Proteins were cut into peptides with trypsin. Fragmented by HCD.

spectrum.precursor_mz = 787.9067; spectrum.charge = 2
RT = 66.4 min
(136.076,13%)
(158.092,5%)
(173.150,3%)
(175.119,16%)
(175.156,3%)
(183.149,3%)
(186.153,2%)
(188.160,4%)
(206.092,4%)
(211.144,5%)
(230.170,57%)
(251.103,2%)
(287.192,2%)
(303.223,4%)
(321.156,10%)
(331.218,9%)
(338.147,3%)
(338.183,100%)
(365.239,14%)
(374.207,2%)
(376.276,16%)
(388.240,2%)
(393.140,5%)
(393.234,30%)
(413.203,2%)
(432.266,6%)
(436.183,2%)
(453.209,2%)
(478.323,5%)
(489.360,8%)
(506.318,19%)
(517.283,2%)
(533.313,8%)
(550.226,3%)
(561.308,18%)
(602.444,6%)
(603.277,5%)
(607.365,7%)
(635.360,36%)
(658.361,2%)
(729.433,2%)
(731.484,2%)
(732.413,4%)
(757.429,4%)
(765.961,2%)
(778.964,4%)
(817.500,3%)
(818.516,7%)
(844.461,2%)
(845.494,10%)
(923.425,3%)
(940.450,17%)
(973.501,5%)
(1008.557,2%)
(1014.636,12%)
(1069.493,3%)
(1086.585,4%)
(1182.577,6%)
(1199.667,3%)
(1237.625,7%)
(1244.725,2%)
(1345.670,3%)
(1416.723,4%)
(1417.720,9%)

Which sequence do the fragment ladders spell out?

From precursor m/z 787.9067 and charge 2+, the neutral mass comes to 1573.799 Da.

y series | from C-terminus | start H2O + H+ (19.018):
y1 175.119: +156.101 = R
y2 338.183: +163.064 = Y
y3 453.209: +115.026 = D
y? 940.450: +487.241 = a gap of unknown composition
y? 1069.493: +129.043 = E
y? 1182.577: +113.084 = L/I
MH+ - last y ion: 392.23 = Y with the terminal +229.16

b ladder as read from the N-terminus, with a proton (1.007) as the base:
b1 393.234: +392.227 = Y with the terminal +229.16
b2 506.318: +113.084 = L/I
b3 635.360: +129.042 = E
b4 732.413: +97.053 = P
b5 845.494: +113.081 = L/I
b6 1008.557: +163.063 = Y
b8 1237.625: +229.068 = perhaps D + N (order unknown)
How far from the last b ion to MH+ minus water? 319.17 = perhaps R + Y (order unknown)

Given the precursor mass, the b ion at 1008.557 and the y ion at 453.209 break bonds that are 114.05 apart: N

With a calculated mass of 1573.798 Da, (+229.16)-YLEPLYNDYR is the matched peptide. The masses do not tell L from I, so that choice is not read from the ladders.

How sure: 99%
Assignments: 175.119: y1 | 338.183: y2 | 453.209: y3 | 940.450: y7 | 1069.493: y8 | 1182.577: y9 | 393.234: b1 | 506.318: b2 | 635.360: b3 | 732.413: b4 | 845.494: b5 | 1008.557: b6 | 1237.625: b8 | 158.092: y1-NH3 | 321.156: y2-NH3 | 436.183: y3-NH3 | 550.226: y4-NH3 | 923.425: y7-NH3 | 365.239: a1 | 478.323: a2 | 607.365: a3 | 817.500: a5 | 183.149: int(PL-CO) | 211.144: int(PL) | 374.207: int(PLY) | 393.140: int(YND) | 603.277: int(PLYND) | 136.076: imm. Y | 230.170: whole tag
Probably mixed in: (+229.16)-TTEPVSELLK(+229.16), charge 2, m/z 787.97; its peaks: 376.276: y1 | 432.266: b2 | 489.360: y2 | 561.308: b3 | 602.444: y3 | 658.361: b4 | 731.484: y4 | 757.429: b5 | 818.516: y5 | 844.461: b6 | 973.501: b7 | 1014.636: y7 | 1086.585: b8 | 1199.667: b9 | 1244.725: y9